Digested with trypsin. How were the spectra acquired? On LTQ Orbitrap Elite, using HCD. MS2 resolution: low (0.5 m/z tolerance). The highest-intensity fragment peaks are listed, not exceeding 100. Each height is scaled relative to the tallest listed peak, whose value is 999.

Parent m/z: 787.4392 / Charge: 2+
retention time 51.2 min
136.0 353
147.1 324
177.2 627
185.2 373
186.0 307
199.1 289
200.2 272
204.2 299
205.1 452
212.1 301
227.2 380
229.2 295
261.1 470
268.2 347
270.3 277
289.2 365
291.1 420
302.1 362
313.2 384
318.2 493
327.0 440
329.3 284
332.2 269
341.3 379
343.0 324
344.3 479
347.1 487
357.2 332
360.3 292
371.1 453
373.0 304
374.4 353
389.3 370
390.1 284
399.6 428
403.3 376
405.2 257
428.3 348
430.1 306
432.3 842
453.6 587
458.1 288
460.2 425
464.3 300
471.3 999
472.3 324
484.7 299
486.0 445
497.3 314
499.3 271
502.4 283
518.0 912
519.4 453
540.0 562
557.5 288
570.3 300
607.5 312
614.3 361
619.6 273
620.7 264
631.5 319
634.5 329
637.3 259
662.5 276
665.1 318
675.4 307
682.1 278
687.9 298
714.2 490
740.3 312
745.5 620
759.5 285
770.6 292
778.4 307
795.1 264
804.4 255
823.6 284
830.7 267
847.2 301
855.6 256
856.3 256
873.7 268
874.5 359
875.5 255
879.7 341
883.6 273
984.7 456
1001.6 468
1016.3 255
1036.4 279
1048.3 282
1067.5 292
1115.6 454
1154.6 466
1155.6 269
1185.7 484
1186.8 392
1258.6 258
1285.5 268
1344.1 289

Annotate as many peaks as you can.
m/z 147.1: y(1) +K
m/z 204.2: y(2) +G
m/z 291.1: y(3) +S
m/z 405.2: y(4) +N
m/z 631.5: y(6) +LL
m/z 745.5: y(7) +N
m/z 1001.6: y(9) +QQ
m/z 1185.7: y(11) +AL
m/z 205.1: b(2) +GF
m/z 318.2: b(3) +I
m/z 389.3: b(4) +A
m/z 460.2: b(5) +A
m/z 855.6: y(8)-H2O
m/z 177.2: a(2)
m/z 778.4: precursor-H2O++
m/z 1186.8: y(11) M+1

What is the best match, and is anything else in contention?
GFIAALQQNLLNSGK [99%]

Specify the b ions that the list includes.
b2, b3, b4 and b5.